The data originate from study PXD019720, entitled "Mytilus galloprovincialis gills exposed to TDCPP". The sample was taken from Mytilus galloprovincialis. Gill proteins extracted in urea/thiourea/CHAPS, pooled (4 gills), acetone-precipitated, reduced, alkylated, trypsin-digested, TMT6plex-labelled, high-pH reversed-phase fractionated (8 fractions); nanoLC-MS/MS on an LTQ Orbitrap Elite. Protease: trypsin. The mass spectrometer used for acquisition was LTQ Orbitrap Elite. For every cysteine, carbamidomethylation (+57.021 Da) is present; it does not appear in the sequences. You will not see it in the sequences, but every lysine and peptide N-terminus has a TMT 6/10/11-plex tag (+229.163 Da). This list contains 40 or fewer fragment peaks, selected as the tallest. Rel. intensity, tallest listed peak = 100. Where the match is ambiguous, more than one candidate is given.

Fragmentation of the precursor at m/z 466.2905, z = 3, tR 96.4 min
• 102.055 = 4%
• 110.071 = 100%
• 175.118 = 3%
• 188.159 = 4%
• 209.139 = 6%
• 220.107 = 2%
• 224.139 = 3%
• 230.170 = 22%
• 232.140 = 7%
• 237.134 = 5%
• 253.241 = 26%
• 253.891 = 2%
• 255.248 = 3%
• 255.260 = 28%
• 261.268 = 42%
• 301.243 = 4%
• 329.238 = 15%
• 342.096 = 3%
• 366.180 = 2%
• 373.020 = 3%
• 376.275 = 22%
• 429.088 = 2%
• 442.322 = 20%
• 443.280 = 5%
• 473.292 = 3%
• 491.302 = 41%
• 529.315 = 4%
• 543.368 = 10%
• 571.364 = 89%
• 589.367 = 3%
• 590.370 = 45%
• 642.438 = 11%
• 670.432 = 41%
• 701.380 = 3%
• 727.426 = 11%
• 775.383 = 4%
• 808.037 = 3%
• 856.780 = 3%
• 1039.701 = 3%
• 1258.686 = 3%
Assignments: 376.275 = y1+; 491.302 = y2+; 590.370 = y3+; 727.426 = y4+; 329.238 = b1+; 442.322 = b2+; 571.364 = b3+; 670.432 = b4+; 473.292 = y2-H2O+; 301.243 = a1+; 543.368 = a3+; 642.438 = a4+; 209.139 = int(VH-CO); 237.134 = int(VH); 102.055 = imm. E; 110.071 = imm. H; 230.170 = whole tag
Assignment: VLEVHVDK (99%)
Mods: only the fixed ones | Chemical formula: C58[13C]8H111N13[15N]2O17 | Calculated mass: 1395.8491 Da | Precursor mass error: +0.4 ppm | Cleavages seen: 7 of 7 | Taxon: Mytilus galloprovincialis | Measured neutral mass: 1395.850 Da | Order taken from the database: none